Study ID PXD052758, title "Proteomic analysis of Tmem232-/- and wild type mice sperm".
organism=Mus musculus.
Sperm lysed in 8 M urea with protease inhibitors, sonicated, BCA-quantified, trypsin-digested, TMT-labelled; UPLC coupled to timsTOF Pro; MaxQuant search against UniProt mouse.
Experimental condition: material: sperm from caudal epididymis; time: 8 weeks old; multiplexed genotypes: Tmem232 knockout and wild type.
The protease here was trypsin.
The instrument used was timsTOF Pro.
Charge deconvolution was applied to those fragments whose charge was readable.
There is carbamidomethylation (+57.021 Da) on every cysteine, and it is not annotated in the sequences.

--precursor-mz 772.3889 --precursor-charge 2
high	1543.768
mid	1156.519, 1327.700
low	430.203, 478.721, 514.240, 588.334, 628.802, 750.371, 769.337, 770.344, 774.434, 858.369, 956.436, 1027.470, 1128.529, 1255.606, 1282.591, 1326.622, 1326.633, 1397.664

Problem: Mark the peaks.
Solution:
- 588.334: y6
- 774.434: y8 +SV
- 1327.700: y13
- 430.203: b4
- 770.344: b7 +PQD
- 956.436: b9 +SV
- 478.721: b9^2
- 1027.470: b10 +A
- 514.240: b10^2
- 1156.519: b11 +E
- 1255.606: b12 +V
- 1326.633: b13 +A
- 1397.664: b14 +A
- 1128.529: a11
- 1543.768: parent

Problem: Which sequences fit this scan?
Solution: TDGRPQDSVAEVAAK [99%]

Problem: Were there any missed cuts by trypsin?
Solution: No missed cleavages.

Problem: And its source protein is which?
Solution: Matrilin-2 (Matn2, O08746), residues 169 to 183 (shared; other genes: 1).